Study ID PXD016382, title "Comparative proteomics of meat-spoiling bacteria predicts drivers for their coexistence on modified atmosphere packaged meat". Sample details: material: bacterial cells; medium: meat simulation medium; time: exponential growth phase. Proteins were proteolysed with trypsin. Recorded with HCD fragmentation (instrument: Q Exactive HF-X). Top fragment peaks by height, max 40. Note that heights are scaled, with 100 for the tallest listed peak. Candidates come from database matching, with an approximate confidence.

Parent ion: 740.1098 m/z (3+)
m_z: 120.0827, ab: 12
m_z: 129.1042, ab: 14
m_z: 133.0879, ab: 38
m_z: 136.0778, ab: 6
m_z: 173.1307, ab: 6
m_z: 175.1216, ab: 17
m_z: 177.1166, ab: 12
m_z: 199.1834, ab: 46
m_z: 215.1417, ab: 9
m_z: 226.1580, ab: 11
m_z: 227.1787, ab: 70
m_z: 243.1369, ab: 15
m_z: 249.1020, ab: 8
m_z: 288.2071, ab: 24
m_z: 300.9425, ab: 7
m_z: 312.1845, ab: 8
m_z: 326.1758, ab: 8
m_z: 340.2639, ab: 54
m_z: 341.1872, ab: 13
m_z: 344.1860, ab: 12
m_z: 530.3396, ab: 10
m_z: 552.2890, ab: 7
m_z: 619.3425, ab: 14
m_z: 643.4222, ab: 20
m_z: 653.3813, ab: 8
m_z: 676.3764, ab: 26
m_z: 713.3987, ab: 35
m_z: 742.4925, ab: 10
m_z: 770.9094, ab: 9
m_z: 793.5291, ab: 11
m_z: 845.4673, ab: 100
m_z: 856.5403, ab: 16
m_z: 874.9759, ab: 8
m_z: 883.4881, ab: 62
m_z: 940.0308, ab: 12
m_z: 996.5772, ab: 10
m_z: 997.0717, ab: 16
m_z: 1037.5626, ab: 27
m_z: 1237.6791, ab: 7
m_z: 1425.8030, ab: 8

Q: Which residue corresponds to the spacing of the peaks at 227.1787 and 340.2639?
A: With a residue mass of 113.0841, leucine or isoleucine (L/I) matches the gap of 113.0852.

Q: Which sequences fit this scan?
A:
1. ILLLPKDPNDDKNVIIEIR (99%)

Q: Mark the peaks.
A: y1 at 175.1216 | y2 at 288.2071 | y4 at 530.3396 | y5 at 643.4222 | y6 at 742.4925 | y7 at 856.5403 | y12 2+ at 713.3987 | y13 2+ at 770.9094 | y15 2+ at 883.4881 | y16 2+ at 940.0308 | y17 2+ at 996.5772 | b2 at 227.1787 | b3 at 340.2639 | b7 at 793.5291 | y15-NH3 2+ at 874.9759 | a2 at 199.1834 | int. IE-CO at 215.1417 | int. PK at 226.1580 | int. IE at 243.1369 | int. PKD at 341.1872 | int. PKDPN at 552.2890 | y17 2+ isotope at 997.0717

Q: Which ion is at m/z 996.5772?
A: m/z 996.5772 is identified as y17 2+, representing the last 17 residues (LLPKDPNDDKNVIIEIR), charge 2+.

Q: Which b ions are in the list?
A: b2, b3 and b7.

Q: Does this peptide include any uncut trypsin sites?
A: Number missed: 2, directly after K6 and K12.

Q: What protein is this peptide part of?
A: Peptide chain release factor 1 (prfA, A0A1D2KDG6, Brochothrix thermosphacta), residues 97 to 115.